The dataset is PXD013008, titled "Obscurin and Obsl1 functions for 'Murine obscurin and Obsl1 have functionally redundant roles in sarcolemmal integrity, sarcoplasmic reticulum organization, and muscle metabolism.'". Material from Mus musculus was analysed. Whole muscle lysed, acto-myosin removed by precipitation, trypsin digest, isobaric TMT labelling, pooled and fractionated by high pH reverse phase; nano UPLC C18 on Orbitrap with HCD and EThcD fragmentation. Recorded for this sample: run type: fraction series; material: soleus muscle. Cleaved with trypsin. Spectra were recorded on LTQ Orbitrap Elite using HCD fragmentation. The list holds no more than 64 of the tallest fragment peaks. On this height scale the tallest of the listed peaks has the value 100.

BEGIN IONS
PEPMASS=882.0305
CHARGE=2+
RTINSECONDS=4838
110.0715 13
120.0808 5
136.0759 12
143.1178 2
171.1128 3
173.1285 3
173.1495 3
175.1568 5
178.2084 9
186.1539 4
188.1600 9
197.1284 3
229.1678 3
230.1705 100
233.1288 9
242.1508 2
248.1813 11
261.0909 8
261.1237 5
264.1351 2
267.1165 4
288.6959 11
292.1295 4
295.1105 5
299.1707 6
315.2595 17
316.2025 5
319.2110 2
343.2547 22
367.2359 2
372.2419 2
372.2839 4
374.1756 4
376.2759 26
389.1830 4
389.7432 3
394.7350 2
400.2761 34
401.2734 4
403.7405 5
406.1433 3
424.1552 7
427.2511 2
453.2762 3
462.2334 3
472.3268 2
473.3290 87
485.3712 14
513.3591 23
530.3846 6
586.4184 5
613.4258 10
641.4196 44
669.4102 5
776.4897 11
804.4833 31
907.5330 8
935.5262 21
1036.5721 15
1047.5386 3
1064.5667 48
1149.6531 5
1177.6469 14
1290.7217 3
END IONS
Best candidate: (+229.16)-LGLQYMELIPK(+229.16)
Estimated probability: 99%
PTMs: a TMT 6/10/11-plex tag on the N-terminus and a TMT 6/10/11-plex tag on K11; Elemental formula: C77[13C]8H141N15[15N]2O20S; Monoisotopic mass: 1762.0469 Da; Backbone bonds with an ion: 10 of 10; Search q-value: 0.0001; Species: Mus musculus; Neutral mass: 1762.046 Da
Assigned peaks: 376.2759 y1 | 473.3290 y2 | 586.4184 y3 | 343.2547 b1 | 400.2761 b2 | 513.3591 b3 | 641.4196 b4 | 804.4833 b5 | 935.5262 b6 | 1064.5667 b7 | 1177.6469 b8 | 1047.5386 b7-NH3 | 315.2595 a1 | 372.2839 a2 | 613.4258 a4 | 776.4897 a5 | 907.5330 a6 | 1036.5721 a7 | 1149.6531 a8 | 143.1178 internal GL-CO | 171.1128 internal GL | 242.1508 internal LQ | 261.0909 internal ME | 264.1351 internal QY-CO | 267.1165 internal YM-CO | 292.1295 internal QY | 295.1105 internal YM | 299.1707 internal GLQ | 374.1756 internal MEL | 406.1433 internal YME-H2O | 424.1552 internal YME | 462.2334 internal GLQY | 136.0759 imm Y | 230.1705 intact tag